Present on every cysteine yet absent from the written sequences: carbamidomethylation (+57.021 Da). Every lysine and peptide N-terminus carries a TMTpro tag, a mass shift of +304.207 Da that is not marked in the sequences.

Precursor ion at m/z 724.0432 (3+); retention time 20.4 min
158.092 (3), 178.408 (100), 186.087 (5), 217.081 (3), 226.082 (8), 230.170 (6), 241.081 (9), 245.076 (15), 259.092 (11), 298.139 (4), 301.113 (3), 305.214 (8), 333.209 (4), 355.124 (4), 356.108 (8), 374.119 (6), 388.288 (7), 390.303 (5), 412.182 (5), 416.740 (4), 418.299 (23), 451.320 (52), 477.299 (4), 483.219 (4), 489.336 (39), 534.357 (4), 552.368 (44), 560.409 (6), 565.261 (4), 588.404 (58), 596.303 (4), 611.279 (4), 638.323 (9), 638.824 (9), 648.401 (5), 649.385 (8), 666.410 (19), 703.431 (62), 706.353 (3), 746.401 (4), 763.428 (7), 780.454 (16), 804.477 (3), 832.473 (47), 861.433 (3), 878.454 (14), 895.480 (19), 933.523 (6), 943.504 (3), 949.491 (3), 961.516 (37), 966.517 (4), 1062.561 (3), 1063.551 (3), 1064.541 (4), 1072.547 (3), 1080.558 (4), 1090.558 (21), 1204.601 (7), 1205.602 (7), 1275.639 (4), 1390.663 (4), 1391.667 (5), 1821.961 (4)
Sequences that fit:
#1 LAVDEEENADNNTK: very high
Elemental formula: C78[13C]14H150N20[15N]4O35 | Theoretical neutral mass: 2169.1047 Da | Backbone bonds with an ion: 13 of 13 | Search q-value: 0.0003 | Protein: Transferrin receptor protein 1 (TFRC, P02786) | Protein positions: 40-53 | Protein's organism: Homo sapiens | Observed mass: 2169.108 Da | Order taken from the database: none
Annotation: NA-28 internal at 158.092 | NA internal at 186.087 | DE-28 internal at 217.081 | EE-18 internal at 241.081 | DE internal at 245.076 | EE internal at 259.092 | NAD internal at 301.113 | intact tag at 305.214 | DEE-18 internal at 356.108 | DEE internal at 374.119 | a1 at 390.303 | b1 at 418.299 | y1 at 451.320 | b2 at 489.336 | y2-18 at 534.357 | y2 at 552.368 | a3 at 560.409 | b3 at 588.404 | y8-18^2 at 596.303 | y3-18 at 648.401 | y3-17 at 649.385 | y3 at 666.410 | b4 at 703.431 | y4-17 at 763.428 | y4 at 780.454 | a5 at 804.477 | b5 at 832.473 | y5-17 at 878.454 | y5 at 895.480 | a6 at 933.523 | b6-18 at 943.504 | y6-17 at 949.491 | b6 at 961.516 | y6 at 966.517 | a7 at 1062.561 | b7-18 at 1072.547 | y7 at 1080.558 | b7 at 1090.558 | b8 at 1204.601 | b8+i at 1205.602 | b9 at 1275.639 | b10 at 1390.663 | b10+i at 1391.667

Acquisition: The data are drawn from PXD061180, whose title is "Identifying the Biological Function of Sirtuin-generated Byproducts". The sample was taken from Homo sapiens. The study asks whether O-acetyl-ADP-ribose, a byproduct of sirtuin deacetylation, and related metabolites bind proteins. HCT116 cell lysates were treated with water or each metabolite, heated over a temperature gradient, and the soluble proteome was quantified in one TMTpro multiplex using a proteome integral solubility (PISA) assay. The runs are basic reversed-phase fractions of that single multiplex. Recorded for this sample: strain: HCT116; material: cell lysate; extract: soluble fraction after 48-58 °C heat gradient; multiplexed treatments: water control, O-acetyl-ADP-ribose, ADP-ribose, nicotinamide, NAD, AMP (1 mM each). enzyme=trypsin. Instrument: Orbitrap Fusion Lumos (fragmentation by HCD).